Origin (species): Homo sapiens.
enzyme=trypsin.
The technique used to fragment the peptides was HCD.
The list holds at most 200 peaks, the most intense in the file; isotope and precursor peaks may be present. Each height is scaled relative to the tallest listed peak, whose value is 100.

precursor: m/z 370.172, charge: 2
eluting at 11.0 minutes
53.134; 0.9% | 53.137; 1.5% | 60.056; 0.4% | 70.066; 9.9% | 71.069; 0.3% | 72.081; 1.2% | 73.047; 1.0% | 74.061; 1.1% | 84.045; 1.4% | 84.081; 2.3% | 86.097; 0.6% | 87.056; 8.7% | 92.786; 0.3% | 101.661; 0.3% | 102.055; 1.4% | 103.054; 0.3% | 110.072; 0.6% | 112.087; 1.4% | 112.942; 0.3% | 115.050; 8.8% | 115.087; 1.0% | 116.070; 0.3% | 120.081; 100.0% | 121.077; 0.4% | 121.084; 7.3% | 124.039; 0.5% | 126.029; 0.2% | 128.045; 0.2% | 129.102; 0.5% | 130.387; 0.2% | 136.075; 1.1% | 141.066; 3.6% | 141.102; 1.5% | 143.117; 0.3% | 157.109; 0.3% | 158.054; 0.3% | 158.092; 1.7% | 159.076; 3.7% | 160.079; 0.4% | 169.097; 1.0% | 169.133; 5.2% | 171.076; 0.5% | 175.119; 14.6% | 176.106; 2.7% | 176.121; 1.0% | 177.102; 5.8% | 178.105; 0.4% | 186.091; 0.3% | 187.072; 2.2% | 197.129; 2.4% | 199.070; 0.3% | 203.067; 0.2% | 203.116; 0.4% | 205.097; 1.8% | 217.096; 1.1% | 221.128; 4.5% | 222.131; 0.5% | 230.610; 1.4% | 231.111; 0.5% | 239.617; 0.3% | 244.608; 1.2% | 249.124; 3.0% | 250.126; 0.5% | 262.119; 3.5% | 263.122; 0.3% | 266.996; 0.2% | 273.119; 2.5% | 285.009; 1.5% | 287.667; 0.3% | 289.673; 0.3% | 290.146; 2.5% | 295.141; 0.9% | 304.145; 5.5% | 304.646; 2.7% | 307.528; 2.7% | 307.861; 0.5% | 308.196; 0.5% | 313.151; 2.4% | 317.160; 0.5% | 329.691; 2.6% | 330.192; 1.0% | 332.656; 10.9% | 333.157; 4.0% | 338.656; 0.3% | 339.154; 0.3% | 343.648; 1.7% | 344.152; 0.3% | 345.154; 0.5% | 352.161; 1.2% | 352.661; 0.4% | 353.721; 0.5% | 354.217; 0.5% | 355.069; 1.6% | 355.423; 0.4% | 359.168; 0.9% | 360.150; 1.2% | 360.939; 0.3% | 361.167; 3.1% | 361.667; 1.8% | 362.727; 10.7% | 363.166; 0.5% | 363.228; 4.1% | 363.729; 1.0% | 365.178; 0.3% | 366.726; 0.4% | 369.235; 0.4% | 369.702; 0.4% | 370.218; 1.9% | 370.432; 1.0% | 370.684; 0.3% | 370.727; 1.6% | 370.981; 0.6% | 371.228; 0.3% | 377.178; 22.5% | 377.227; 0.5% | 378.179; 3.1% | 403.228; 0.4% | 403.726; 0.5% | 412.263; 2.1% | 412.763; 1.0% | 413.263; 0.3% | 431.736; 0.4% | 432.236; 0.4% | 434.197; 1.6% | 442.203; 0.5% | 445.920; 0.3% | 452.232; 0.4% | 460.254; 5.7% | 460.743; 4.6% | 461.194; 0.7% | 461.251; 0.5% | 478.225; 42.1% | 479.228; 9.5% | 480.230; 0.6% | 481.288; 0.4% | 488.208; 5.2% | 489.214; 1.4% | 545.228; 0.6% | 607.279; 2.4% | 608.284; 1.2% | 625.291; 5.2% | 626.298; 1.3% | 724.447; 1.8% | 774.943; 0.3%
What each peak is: 74.061: immonium T, 87.056: a2, 112.087: immonium R-NH3, 115.050: b2, 120.081: immonium F, 121.084: immonium F isotope, 157.109: y1-H2O, 158.092: y1-NH3, 175.119: y1, 176.121: y1 isotope, 177.102: int(GF-CO), 178.105: int(GF-CO) isotope, 203.067: int(SD), 205.097: int(GF), 221.128: int(FT-CO), 222.131: int(FT-CO) isotope, 230.610: y4-H2O²⁺, 231.111: int(FT-H2O), 239.617: y4²⁺, 249.124: int(FT), 250.126: int(FT) isotope, 262.119: b3, 263.122: b3 isotope, 273.119: y2-NH3, 290.146: y2, 304.145: y5-H2O²⁺, 304.646: y5-H2O²⁺ isotope, 313.151: y5²⁺, 332.656: y6-H2O²⁺, 333.157: y6-H2O²⁺ isotope, 345.154: b4-H2O, 359.168: y3-H2O, 360.150: y3-NH3, 361.167: p-H2O²⁺, 361.667: p-H2O²⁺ isotope, 363.166: b4, 377.178: y3, 378.179: y3 isotope, 461.194: y4-NH3, 478.225: y4, 479.228: y4 isotope, 480.230: y4 2nd isotope, 607.279: y5-H2O, 608.284: y5-H2O isotope, 625.291: y5, 626.298: y5 isotope
Top candidate: GGFTSDR
How sure: confident, 98%
Elemental formula: C30H46N10O12
Calculated mass: 738.3297 Da
Share of listed intensity explained: 70%
Cleavages seen: 5 of 6
From protein: CCHC-type zinc finger nucleic acid binding protein (CNBP, P62633)
Residues: 35-41
Species: Homo sapiens
Neutral mass: 738.329 Da
Order taken from the database: none